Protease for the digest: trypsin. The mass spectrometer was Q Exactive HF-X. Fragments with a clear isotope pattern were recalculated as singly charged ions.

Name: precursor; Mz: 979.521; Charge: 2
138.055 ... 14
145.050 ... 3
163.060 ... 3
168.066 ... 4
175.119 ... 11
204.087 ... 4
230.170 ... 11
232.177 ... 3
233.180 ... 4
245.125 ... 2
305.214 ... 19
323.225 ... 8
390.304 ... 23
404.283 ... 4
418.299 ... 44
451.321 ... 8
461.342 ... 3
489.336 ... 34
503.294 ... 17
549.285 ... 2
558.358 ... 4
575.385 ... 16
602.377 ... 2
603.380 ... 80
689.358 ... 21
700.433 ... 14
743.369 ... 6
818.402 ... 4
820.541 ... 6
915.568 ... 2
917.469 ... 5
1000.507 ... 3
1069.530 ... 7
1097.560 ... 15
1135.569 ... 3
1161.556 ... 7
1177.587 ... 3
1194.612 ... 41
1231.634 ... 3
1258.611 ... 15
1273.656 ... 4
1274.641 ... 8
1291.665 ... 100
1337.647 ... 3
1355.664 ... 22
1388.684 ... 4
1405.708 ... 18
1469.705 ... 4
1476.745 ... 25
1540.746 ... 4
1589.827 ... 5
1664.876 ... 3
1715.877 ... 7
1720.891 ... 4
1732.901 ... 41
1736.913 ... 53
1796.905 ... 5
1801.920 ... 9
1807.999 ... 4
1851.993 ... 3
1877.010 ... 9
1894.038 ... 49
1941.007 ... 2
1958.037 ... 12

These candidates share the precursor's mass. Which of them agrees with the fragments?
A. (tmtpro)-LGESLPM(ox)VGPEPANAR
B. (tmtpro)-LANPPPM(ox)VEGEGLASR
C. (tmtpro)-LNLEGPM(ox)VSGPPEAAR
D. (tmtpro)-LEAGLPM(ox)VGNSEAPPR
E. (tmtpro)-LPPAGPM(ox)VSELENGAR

B
The b and y ions that match come to 3 for A, 14 for B, 3 for C, 4 for D and 3 for E.

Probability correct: 99%
Peak identities:
175.119: y1
503.294: y5
689.358: y7
818.402: y8
917.469: y9
1161.556: y11
1258.611: y12
1355.664: y13
1469.705: y14
1540.746: y15
418.299: b1
489.336: b2
603.380: b3
700.433: b4
245.125: y2-NH3
1000.507: y10-CH4SO
1097.560: y11-CH4SO
1194.612: y12-CH4SO
1291.665: y13-CH4SO
1337.647: y13-H2O
1405.708: y14-CH4SO
1476.745: y15-CH4SO
390.304: a1
461.342: a2
575.385: a3
1958.037: parent
305.214: tag ion